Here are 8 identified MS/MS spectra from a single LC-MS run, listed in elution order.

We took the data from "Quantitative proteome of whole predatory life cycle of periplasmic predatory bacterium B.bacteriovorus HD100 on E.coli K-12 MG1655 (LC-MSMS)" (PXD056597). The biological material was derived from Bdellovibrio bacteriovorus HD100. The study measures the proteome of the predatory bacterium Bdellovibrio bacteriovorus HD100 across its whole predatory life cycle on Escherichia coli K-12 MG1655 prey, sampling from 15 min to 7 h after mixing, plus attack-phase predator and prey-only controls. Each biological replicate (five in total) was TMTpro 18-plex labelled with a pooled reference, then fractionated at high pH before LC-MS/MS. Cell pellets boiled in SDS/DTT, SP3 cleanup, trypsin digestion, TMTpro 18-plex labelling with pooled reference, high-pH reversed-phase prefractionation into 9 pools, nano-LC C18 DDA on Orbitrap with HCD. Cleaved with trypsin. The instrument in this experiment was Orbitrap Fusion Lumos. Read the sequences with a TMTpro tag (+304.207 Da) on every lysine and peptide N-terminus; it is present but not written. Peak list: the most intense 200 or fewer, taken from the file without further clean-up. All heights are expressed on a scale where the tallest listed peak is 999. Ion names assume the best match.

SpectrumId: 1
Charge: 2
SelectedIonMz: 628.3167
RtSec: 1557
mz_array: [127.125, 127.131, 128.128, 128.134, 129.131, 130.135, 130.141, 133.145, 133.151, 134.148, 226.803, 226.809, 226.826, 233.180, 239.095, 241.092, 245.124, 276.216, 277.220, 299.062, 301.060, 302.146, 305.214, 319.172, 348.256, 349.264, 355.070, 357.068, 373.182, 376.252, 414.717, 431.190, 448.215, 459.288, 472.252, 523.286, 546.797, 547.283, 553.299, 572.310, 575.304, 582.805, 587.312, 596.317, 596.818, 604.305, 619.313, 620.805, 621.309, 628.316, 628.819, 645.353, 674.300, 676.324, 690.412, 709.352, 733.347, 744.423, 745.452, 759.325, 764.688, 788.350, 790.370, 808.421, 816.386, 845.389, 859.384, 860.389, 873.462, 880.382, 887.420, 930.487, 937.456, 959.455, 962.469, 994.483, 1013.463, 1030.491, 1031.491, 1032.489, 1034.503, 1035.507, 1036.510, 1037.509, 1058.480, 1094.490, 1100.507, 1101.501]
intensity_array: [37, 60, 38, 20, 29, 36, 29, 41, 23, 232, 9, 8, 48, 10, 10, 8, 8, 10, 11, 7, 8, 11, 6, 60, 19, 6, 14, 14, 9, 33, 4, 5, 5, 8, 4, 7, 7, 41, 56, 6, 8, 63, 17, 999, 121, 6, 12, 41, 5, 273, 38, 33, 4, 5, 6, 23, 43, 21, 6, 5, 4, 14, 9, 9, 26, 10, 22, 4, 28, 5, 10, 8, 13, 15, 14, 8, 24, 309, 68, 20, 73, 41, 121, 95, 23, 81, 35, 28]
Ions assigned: 319.172 -> y3 | 448.215 -> y4 | 547.283 -> y5 | 676.324 -> y6 | 733.347 -> y7 | 880.382 -> y8 | 376.252 -> b1 | 523.286 -> b2 | 709.352 -> b4 | 808.421 -> b5 | 937.456 -> b6 | 994.483 -> b7 | 245.124 -> y2-NH3 | 302.146 -> y3-NH3 | 431.190 -> y4-NH3 | 816.386 -> y8-CH4SO | 459.288 -> b2-CH4SO | 645.353 -> b4-CH4SO | 744.423 -> b5-CH4SO | 873.462 -> b6-CH4SO | 930.487 -> b7-CH4SO | 348.256 -> a1 | 596.317 -> prec-CH4SO++ | 619.313 -> prec-H2O++ | 628.316 -> prec++ | 305.214 -> intact tag | 127.125 -> reporter | 127.131 -> reporter | 128.128 -> reporter | 128.134 -> reporter | 129.131 -> reporter | 130.135 -> reporter | 130.141 -> reporter | 133.145 -> reporter | 133.151 -> reporter | 134.148 -> reporter | 596.818 -> prec-CH4SO++ isotope | 628.819 -> prec++ isotope
Rank 1: AM[+15.9949]GEVEGSR
P(correct): 0.90
Alternative assignments: nothing close
Error: -0.8 ppm
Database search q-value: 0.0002
Neutral mass: 1254.619 Da

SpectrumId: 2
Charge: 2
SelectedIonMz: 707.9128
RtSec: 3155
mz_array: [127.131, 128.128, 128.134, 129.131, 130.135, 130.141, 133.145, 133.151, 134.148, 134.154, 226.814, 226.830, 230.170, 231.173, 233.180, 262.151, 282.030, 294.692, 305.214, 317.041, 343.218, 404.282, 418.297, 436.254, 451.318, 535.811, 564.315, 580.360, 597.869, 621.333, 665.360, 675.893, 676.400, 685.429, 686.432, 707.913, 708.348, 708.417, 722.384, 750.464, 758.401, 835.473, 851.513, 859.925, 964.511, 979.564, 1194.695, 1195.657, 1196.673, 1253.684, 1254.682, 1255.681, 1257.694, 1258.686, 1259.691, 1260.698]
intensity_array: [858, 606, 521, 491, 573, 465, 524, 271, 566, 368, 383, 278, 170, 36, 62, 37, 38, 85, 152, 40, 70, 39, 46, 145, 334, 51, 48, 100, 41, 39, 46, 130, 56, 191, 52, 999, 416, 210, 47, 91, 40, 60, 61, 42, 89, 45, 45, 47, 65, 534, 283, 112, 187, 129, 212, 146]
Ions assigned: 451.318 -> y1 | 580.360 -> y2 | 750.464 -> y4 | 851.513 -> y5 | 979.564 -> y6 | 436.254 -> b1 | 564.315 -> b2 | 665.360 -> b3 | 722.384 -> b4 | 835.473 -> b5 | 964.511 -> b6 | 707.913 -> prec++ | 305.214 -> intact tag | 127.131 -> reporter | 128.128 -> reporter | 128.134 -> reporter | 129.131 -> reporter | 130.135 -> reporter | 130.141 -> reporter | 133.145 -> reporter | 133.151 -> reporter | 134.148 -> reporter | 134.154 -> reporter | 708.417 -> prec++ isotope
Rank 1: MQTGLEK
P(correct): 0.99
Alternative assignments: nothing close
Error: -2.6 ppm
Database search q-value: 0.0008
Neutral mass: 1413.811 Da

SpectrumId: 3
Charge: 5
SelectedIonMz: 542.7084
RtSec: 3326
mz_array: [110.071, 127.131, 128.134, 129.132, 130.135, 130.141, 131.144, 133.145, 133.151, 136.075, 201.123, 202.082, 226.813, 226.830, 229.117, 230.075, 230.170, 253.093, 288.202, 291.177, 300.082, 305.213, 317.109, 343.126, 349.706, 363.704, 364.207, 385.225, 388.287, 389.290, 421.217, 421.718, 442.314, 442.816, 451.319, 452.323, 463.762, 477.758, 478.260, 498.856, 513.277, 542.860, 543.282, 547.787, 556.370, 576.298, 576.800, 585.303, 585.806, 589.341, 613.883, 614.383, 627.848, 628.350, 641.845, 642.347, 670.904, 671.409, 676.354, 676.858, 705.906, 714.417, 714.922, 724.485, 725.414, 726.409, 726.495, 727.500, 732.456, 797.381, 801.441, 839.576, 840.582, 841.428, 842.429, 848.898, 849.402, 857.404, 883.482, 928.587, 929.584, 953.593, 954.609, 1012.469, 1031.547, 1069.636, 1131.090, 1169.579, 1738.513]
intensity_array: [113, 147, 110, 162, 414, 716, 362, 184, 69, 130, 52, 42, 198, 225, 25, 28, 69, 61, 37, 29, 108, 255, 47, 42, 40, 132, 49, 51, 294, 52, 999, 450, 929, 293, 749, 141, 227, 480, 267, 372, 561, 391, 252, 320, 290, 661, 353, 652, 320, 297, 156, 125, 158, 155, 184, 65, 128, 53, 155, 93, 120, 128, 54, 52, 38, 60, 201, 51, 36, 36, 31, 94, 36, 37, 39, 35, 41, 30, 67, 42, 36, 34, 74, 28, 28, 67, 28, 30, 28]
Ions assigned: 451.319 -> y1 | 442.314 -> y2++ | 498.856 -> y3++ | 556.370 -> y4++ | 613.883 -> y5++ | 670.904 -> y6++ | 714.417 -> y7++ | 589.341 -> b2 | 363.704 -> b3++ | 841.428 -> b4 | 421.217 -> b4++ | 477.758 -> b5++ | 513.277 -> b6++ | 585.303 -> b8++ | 641.845 -> b9++ | 857.404 -> b13++ | 705.906 -> y7-NH3++ | 547.787 -> b7-H2O++ | 576.298 -> b8-H2O++ | 676.354 -> b10-H2O++ | 848.898 -> b13-NH3++ | 201.123 -> internal IS | 202.082 -> internal SN | 229.117 -> internal DL | 230.075 -> internal ND | 253.093 -> internal HD | 317.109 -> internal SND | 110.071 -> Imm-H | 305.213 -> intact tag | 127.131 -> reporter | 128.134 -> reporter | 129.132 -> reporter | 130.135 -> reporter | 130.141 -> reporter | 131.144 -> reporter | 133.145 -> reporter | 133.151 -> reporter | 364.207 -> b3++ isotope | 421.718 -> b4++ isotope | 442.816 -> y2++ isotope | 452.323 -> y1 isotope | 478.260 -> b5++ isotope | 576.800 -> b8-H2O++ isotope | 585.806 -> b8++ isotope | 614.383 -> y5++ isotope | 642.347 -> b9++ isotope | 671.409 -> y6++ isotope | 676.858 -> b10-H2O++ isotope | 714.922 -> y7++ isotope | 842.429 -> b4 isotope | 849.402 -> b13-NH3++ isotope
Rank 1: FHHDLASGISNDDLKK
P(correct): 0.99
Alternative assignments: nothing close
Error: -0.4 ppm
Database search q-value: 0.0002
Neutral mass: 2708.506 Da

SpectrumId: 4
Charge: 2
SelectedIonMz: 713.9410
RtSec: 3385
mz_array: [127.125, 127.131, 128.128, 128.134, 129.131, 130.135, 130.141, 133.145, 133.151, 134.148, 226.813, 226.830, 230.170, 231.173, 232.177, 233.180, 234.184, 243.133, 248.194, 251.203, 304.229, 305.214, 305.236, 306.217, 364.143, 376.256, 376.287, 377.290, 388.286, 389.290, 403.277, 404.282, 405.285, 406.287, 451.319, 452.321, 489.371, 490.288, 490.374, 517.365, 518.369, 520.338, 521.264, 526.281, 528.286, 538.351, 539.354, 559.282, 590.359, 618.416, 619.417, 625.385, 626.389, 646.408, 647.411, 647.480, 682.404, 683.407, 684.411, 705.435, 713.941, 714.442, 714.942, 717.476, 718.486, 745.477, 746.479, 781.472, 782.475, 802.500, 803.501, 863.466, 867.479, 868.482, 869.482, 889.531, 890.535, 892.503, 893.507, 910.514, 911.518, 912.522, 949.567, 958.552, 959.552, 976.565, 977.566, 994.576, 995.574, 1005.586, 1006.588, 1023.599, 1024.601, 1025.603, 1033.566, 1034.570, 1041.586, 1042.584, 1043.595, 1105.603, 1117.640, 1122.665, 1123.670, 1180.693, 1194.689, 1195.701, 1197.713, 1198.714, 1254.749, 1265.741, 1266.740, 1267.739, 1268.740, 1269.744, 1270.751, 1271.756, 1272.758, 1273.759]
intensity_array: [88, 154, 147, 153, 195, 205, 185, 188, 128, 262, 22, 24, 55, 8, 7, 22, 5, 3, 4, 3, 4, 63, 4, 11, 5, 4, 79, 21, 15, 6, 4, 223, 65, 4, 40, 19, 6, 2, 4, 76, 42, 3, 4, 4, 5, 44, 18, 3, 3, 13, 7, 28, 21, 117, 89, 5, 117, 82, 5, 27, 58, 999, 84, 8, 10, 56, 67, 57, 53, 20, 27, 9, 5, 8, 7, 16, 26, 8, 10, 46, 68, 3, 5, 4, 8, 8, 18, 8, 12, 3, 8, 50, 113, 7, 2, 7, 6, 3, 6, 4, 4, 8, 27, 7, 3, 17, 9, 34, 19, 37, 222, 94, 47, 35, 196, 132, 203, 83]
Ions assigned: 451.319 -> y1 | 538.351 -> y2 | 625.385 -> y3 | 682.404 -> y4 | 781.472 -> y5 | 910.514 -> y6 | 1023.599 -> y7 | 404.282 -> b1 | 517.365 -> b2 | 646.408 -> b3 | 745.477 -> b4 | 802.500 -> b5 | 889.531 -> b6 | 976.565 -> b7 | 520.338 -> y2-H2O | 892.503 -> y6-H2O | 1005.586 -> y7-H2O | 958.552 -> b7-H2O | 376.287 -> a1 | 489.371 -> a2 | 618.416 -> a3 | 713.941 -> prec++ | 243.133 -> internal IE | 305.214 -> intact tag | 127.125 -> reporter | 127.131 -> reporter | 128.128 -> reporter | 128.134 -> reporter | 129.131 -> reporter | 130.135 -> reporter | 130.141 -> reporter | 133.145 -> reporter | 133.151 -> reporter | 134.148 -> reporter | 306.217 -> intact tag isotope | 377.290 -> a1 isotope | 405.285 -> b1 isotope | 406.287 -> b1 2nd isotope | 452.321 -> y1 isotope | 490.374 -> a2 isotope | 518.369 -> b2 isotope | 539.354 -> y2 isotope | 619.417 -> a3 isotope | 626.389 -> y3 isotope | 647.411 -> b3 isotope | 683.407 -> y4 isotope | 684.411 -> y4 2nd isotope | 782.475 -> y5 isotope
Rank 1: VIEVGSSK
P(correct): 0.99
Alternative assignments: nothing close
Error: -1.0 ppm
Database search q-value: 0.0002
Neutral mass: 1425.867 Da

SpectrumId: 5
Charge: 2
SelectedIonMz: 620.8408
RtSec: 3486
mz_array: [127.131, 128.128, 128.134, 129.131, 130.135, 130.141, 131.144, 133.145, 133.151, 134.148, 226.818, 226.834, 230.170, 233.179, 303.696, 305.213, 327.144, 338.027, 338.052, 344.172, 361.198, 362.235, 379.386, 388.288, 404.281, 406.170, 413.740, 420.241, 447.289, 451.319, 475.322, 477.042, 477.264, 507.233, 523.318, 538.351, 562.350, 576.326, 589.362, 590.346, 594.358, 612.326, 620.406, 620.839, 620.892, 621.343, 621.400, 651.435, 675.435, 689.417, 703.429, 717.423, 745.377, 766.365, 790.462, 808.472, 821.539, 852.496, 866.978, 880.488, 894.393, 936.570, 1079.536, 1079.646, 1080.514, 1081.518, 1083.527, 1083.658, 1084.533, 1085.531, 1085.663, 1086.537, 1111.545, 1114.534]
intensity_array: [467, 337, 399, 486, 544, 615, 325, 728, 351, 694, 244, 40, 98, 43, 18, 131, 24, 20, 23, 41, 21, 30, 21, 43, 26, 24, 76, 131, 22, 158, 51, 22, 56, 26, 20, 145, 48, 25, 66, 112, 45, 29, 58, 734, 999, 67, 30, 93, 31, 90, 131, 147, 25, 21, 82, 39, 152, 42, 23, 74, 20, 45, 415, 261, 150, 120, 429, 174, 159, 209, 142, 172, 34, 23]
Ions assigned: 361.198 -> y2 | 766.365 -> y5 | 362.235 -> b1 | 475.322 -> b2 | 589.362 -> b3 | 717.423 -> b4 | 880.488 -> b5 | 344.172 -> y2-NH3 | 507.233 -> y3-NH3 | 852.496 -> a5 | 612.326 -> prec-NH3++ | 620.839 -> prec++ | 305.213 -> intact tag | 127.131 -> reporter | 128.128 -> reporter | 128.134 -> reporter | 129.131 -> reporter | 130.135 -> reporter | 130.141 -> reporter | 131.144 -> reporter | 133.145 -> reporter | 133.151 -> reporter | 134.148 -> reporter | 621.343 -> prec++ isotope
Rank 1: GINQYWR
P(correct): 0.90
Alternative assignments: nothing close
Error: -1.2 ppm
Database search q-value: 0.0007
Neutral mass: 1239.667 Da

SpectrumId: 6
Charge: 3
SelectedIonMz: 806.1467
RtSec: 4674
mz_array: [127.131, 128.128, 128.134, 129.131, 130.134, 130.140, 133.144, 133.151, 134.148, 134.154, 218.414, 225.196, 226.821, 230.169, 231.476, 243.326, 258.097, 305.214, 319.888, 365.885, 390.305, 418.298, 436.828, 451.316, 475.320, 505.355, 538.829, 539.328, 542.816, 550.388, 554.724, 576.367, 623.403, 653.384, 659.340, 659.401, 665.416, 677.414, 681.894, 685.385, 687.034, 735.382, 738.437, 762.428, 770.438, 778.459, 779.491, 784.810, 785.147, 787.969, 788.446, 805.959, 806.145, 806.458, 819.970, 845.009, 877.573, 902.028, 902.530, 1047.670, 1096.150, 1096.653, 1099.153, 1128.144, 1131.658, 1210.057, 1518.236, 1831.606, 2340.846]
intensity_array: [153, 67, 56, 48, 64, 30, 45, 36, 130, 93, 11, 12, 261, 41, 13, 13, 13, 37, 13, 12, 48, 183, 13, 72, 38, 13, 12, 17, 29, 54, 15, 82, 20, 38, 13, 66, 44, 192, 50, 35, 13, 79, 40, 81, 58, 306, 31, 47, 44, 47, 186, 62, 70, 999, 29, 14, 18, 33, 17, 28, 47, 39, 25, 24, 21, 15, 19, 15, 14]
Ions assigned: 451.316 -> y1 | 550.388 -> y2 | 665.416 -> y3 | 877.573 -> y5 | 1047.670 -> y7 | 542.816 -> b4++ | 685.385 -> b7++ | 770.438 -> b9++ | 819.970 -> b10++ | 784.810 -> prec-CH4SO+++ | 806.145 -> prec+++ | 305.214 -> intact tag | 127.131 -> reporter | 128.128 -> reporter | 128.134 -> reporter | 129.131 -> reporter | 130.134 -> reporter | 130.140 -> reporter | 133.144 -> reporter | 133.151 -> reporter | 134.148 -> reporter | 134.154 -> reporter | 785.147 -> prec-CH4SO+++ isotope
Rank 1: KM[+15.9949]AEGIDGLVLDVK
P(correct): 0.90
Alternative assignments: nothing close
Error: -1.9 ppm
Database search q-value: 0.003
Neutral mass: 2415.418 Da

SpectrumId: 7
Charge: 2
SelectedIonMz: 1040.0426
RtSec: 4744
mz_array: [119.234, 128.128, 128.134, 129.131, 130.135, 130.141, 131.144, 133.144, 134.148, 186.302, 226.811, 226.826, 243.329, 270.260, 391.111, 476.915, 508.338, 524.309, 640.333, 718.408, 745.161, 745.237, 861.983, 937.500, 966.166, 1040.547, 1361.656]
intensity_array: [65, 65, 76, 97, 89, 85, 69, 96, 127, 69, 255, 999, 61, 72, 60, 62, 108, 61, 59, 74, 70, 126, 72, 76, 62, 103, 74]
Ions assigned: 508.338 -> y2 | 937.500 -> y5 | 1361.656 -> y8 | 718.408 -> b4 | 128.128 -> reporter | 128.134 -> reporter | 129.131 -> reporter | 130.135 -> reporter | 130.141 -> reporter | 131.144 -> reporter | 133.144 -> reporter | 134.148 -> reporter
Rank 1: NGELYNFWQDGK
P(correct): 0.90
Alternative assignments: nothing close
Error: -0.6 ppm
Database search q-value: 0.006
Neutral mass: 2078.071 Da

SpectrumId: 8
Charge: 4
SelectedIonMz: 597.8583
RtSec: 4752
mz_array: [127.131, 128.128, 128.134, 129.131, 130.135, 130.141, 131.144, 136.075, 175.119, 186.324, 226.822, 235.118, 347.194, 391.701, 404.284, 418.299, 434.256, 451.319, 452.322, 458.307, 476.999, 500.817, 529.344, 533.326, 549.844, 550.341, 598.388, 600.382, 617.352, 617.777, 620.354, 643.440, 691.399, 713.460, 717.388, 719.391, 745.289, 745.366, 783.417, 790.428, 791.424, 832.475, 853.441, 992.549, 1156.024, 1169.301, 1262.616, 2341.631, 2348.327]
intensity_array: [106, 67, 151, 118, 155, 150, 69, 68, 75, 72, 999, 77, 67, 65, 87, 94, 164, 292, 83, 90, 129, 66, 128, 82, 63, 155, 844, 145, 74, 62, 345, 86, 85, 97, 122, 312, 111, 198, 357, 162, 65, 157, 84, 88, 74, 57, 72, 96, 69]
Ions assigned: 175.119 -> y1 | 458.307 -> y4 | 529.344 -> y5 | 600.382 -> y6 | 713.460 -> y7 | 434.256 -> b1 | 533.326 -> b2 | 719.391 -> b4 | 790.428 -> b5 | 643.440 -> internal PLK | 127.131 -> reporter | 128.128 -> reporter | 128.134 -> reporter | 129.131 -> reporter | 130.135 -> reporter | 130.141 -> reporter | 131.144 -> reporter
Rank 1: EVGEAPLKENLAAGLLR
P(correct): 0.99
Alternative assignments: nothing close
Error: +0.3 ppm
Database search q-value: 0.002
Neutral mass: 2387.404 Da